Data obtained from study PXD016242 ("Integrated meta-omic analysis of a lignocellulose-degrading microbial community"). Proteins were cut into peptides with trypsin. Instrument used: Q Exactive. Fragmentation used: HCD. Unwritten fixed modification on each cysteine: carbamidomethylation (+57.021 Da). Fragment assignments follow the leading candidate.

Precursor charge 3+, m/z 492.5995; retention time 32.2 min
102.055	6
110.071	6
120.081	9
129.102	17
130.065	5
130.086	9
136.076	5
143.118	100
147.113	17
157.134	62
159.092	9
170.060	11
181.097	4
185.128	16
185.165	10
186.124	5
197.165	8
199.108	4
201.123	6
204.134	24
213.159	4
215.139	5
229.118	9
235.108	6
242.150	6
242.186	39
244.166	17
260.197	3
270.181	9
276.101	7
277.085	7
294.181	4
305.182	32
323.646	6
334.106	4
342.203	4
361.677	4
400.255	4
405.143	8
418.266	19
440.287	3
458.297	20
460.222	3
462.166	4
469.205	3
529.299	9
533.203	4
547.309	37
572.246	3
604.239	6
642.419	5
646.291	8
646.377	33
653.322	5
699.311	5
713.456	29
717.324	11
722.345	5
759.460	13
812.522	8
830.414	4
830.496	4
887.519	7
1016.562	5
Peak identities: 147.113 is y1 | 204.134 is y2 | 305.182 is y3 | 418.266 is y4 | 547.309 is y5 | 646.377 is y6 | 759.460 is y7 | 830.496 is y8 | 887.519 is y9 | 1016.562 is y10 | 185.128 is b2 | 242.150 is b3 | 460.222 is b5 | 646.291 is b7 | 717.324 is b8 | 830.414 is b9 | 129.102 is y1-H2O | 130.086 is y1-NH3 | 186.124 is y2-H2O | 400.255 is y4-H2O | 201.123 is y4-NH3²⁺ | 529.299 is y5-H2O | 653.322 is b8-CH4SO | 699.311 is b8-H2O | 157.134 is a2 | 185.165 is internal LV-CO | 213.159 is internal LV | 215.139 is internal LT | 229.118 is internal VE | 276.101 is internal GAM(ox) | 277.085 is internal M(ox)E | 334.106 is internal M(ox)EG | 342.203 is internal LVE | 405.143 is internal GAM(ox)E | 102.055 is imm E
Rank 1: AIGAM(ox)EGALVELTGK 99%
Modifications: oxidation on M5; Elemental formula: C63H110N16O22S; Bond coverage: 12 of 14; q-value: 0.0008; Protein: Extracellular solute-binding protein family 1 (Cthe_1020, A3DE73); Order not fixed by the main ion series: A1-I2, A4-M5